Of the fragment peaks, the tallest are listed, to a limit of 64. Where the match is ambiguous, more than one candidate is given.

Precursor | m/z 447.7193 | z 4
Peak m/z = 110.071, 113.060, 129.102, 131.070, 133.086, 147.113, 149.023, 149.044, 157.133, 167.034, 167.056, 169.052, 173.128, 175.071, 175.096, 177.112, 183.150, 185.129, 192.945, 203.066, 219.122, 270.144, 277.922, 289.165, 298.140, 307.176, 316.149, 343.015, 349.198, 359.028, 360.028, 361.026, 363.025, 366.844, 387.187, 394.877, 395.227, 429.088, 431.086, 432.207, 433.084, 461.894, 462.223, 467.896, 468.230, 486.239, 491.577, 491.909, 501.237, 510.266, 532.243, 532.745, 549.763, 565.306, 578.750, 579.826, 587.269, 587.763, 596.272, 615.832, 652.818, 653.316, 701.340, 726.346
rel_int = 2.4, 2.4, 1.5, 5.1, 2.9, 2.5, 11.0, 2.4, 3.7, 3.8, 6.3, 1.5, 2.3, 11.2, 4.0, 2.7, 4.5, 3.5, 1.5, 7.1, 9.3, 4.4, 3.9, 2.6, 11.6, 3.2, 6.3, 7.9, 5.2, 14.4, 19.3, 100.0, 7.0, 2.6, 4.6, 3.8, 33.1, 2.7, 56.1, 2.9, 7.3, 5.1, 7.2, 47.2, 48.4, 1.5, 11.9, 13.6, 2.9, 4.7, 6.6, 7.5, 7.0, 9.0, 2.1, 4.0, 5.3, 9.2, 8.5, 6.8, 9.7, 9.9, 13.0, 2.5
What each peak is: {"110.071": "Imm-H", "129.102": "y1-H2O+", "147.113": "y1+", "175.071": "a2+", "203.066": "b2+", "298.140": "b3-H2O+", "316.149": "b3+", "387.187": "b4+", "432.207": "y7++", "467.896": "y12+++", "468.230": "y12+++ isotope", "491.577": "y13+++", "491.909": "y13+++ isotope", "510.266": "y4+", "532.243": "y9++", "532.745": "y9++ isotope", "587.269": "y10-H2O++", "587.763": "y10-NH3++", "596.272": "y10++", "652.818": "y11++", "653.316": "y11++ isotope", "701.340": "y12++", "726.346": "y6+"}
ID: DSLAPLQAEHSQ(deam)PHEK (99%)
Modifications: deamidation on Q12
Elemental formula: C76H118N22O28
Calculated monoisotopic mass: 1786.8486 Da
Precursor mass error: -0.3 ppm
Explained intensity: 39%
Measured neutral mass: 1786.848 Da

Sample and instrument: The biological source of the sample is Homo sapiens. Digestion of the proteins employed trypsin. The peptide ions were fragmented by HCD.